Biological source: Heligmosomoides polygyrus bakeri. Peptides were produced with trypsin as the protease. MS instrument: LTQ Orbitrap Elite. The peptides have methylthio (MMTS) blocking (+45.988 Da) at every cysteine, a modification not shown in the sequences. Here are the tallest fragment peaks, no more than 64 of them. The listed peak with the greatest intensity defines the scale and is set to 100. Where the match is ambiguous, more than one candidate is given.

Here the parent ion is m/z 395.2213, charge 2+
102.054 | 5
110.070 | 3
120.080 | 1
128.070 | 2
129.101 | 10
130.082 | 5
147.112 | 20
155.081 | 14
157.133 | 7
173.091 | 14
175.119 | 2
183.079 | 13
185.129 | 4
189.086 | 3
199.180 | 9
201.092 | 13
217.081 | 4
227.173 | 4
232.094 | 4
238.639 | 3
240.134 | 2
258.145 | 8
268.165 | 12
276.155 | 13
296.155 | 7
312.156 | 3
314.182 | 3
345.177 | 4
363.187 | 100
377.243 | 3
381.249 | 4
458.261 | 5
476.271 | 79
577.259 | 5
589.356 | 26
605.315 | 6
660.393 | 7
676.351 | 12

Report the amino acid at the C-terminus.
That is lysine (K).

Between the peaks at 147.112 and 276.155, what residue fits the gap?
For a gap of 129.043, the match is glutamate (E), with residue mass 129.043.

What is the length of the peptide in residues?
Residue count: 7.

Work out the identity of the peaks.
{"a1+": 102.05, "y1-H2O+": 129.10, "y1+": 147.11, "int. AI-CO": 157.13, "a2+": 173.09, "int. AI": 185.13, "int. SE-CO": 189.09, "int. II-CO": 199.18, "int. SE": 217.08, "int. II": 227.17, "y4++": 238.64, "y2-H2O+": 258.15, "y2+": 276.16, "y3-H2O+": 345.18, "y3+": 363.19, "y4-H2O+": 458.26, "y4+": 476.27, "y5+": 589.36, "y6+": 660.39}

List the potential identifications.
EAIISEK
Confidence: confident

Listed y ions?
y1, y2, y3, y4, y5 and y6.

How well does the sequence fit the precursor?
+0.1 ppm, based on a calculated m/z of 395.2213.

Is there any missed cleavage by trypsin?
None were missed.